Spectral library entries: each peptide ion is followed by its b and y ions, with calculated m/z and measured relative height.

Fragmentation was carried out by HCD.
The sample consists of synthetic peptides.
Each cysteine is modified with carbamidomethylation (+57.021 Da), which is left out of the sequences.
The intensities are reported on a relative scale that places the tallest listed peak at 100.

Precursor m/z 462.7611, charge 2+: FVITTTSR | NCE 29
175.119 ... 2.0 "y1+" | 247.144 ... 34.0 "b2+" | 339.693 ... 1.0 "y6++" | 360.228 ... 2.0 "b3+" | 363.199 ... 4.0 "y3+" | 464.246 ... 16.0 "y4+" | 565.294 ... 48.0 "y5+" | 678.378 ... 100.0 "y6+" | 777.446 ... 6.0 "y7+"

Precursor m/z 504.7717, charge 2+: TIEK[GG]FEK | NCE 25
147.113 ... 6.0 "y1+" | 215.139 ... 25.0 "b2+" | 276.155 ... 2.0 "y2+" | 344.182 ... 3.0 "b3+" | 397.706 ... 3.0 "y5++" | 423.224 ... 6.0 "y3+" | 454.248 ... 6.0 "y6++" | 586.320 ... 2.0 "b4+" | 665.362 ... 12.0 "y4+" | 733.388 ... 1.0 "b5+" |
794.404 ... 100.0 "y5+" | 862.430 ... 4.0 "b6+" | 907.488 ... 3.0 "y6+"

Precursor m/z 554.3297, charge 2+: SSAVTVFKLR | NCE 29
175.071 ... 8.0 "b2+" | 175.119 ... 6.0 "y1+" | 246.108 ... 36.0 "b3+" | 288.203 ... 5.0 "y2+" | 331.721 ... 2.0 "y5++" | 345.177 ... 10.0 "b4+" | 382.245 ... 16.0 "y6++" | 416.298 ... 7.0 "y3+" | 431.779 ... 19.0 "y7++" | 446.225 ... 5.0 "b5+" |
467.298 ... 28.0 "y8++" | 510.814 ... 14.0 "y9++" | 563.366 ... 36.0 "y4+" | 662.435 ... 30.0 "y5+" | 763.482 ... 100.0 "y6+" | 862.551 ... 23.0 "y7+" | 933.588 ... 16.0 "y8+"

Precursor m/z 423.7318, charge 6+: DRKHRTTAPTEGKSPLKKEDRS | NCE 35
106.050 ... 27.0 "y1+" | 262.151 ... 13.0 "y2+" | 272.135 ... 4.0 "b2+" | 299.167 ... 11.0 "b7+++" | 317.661 ... 10.0 "y5++" | 322.846 ... 24.0 "b8+++" | 324.854 ... 16.0 "y8+++" | 347.199 ... 2.0 "b5++" | 353.865 ... 5.0 "y9+++" | 355.197 ... 10.0 "b9+++" |
377.178 ... 18.0 "y3+" | 381.709 ... 16.0 "y6++" | 396.563 ... 2.0 "y10+++" | 397.723 ... 3.0 "b6++" | 400.230 ... 5.0 "b3+" | 415.570 ... 12.0 "y11+++" | 431.893 ... 6.0 "b11+++" | 438.251 ... 14.0 "y7++" | 448.246 ... 20.0 "b7++" | 458.584 ... 4.0 "y12+++" |
483.765 ... 100.0 "b8++" | 486.777 ... 54.0 "y8++" | 492.267 ... 12.0 "y13+++" | 506.221 ... 38.0 "y4+" | 524.618 ... 13.0 "y14+++" | 530.293 ... 37.0 "y9++" | 532.291 ... 5.0 "b9++" | 554.961 ... 3.0 "b15+++" | 582.815 ... 8.0 "b10++" | 622.852 ... 20.0 "y11++" |
634.315 ... 36.0 "y5+" | 647.337 ... 5.0 "b11++" | 675.847 ... 4.0 "b12++" | 687.373 ... 11.0 "y12++" | 737.897 ... 11.0 "y13++" | 762.410 ... 14.0 "y6+" | 875.495 ... 4.0 "y7+" | 972.547 ... 5.0 "y8+"